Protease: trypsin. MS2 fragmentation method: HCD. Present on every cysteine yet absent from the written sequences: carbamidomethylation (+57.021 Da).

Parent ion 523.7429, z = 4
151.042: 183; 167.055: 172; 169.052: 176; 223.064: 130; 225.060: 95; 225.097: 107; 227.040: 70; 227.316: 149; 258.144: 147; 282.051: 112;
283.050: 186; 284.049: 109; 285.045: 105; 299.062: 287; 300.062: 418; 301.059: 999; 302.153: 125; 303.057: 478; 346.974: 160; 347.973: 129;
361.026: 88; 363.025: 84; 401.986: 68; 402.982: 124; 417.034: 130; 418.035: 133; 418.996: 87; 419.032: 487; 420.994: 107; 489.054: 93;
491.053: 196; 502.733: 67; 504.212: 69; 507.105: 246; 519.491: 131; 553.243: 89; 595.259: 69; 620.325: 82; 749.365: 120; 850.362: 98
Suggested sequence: SHRSYSCQVTHEGSTVEK (tentative, 60%)
Precursor neutral mass: 2090.942 Da
Peak labels:
151.042: 183 "unassigned"; 167.055: 172 "unassigned"; 169.052: 176 "unassigned"; 223.064: 130 "unassigned"; 225.060: 95 "unassigned"; 225.097: 107 "b2"; 227.040: 70 "unassigned"; 227.316: 149 "unassigned"; 258.144: 147 "y2-H2O"; 282.051: 112 "unassigned";
283.050: 186 "unassigned"; 284.049: 109 "unassigned"; 285.045: 105 "unassigned"; 299.062: 287 "unassigned"; 300.062: 418 "unassigned"; 301.059: 999 "unassigned"; 302.153: 125 "y6-NH3++"; 303.057: 478 "unassigned"; 346.974: 160 "unassigned"; 347.973: 129 "unassigned";
361.026: 88 "unassigned"; 363.025: 84 "unassigned"; 401.986: 68 "unassigned"; 402.982: 124 "unassigned"; 417.034: 130 "unassigned"; 418.035: 133 "unassigned"; 418.996: 87 "unassigned"; 419.032: 487 "unassigned"; 420.994: 107 "unassigned"; 489.054: 93 "unassigned";
491.053: 196 "unassigned"; 502.733: 67 "unassigned"; 504.212: 69 "unassigned"; 507.105: 246 "unassigned"; 519.491: 131 "prec-NH3++++"; 553.243: 89 "b9++"; 595.259: 69 "b10-NH3++"; 620.325: 82 "y6"; 749.365: 120 "y7"; 850.362: 98 "b15-H2O++"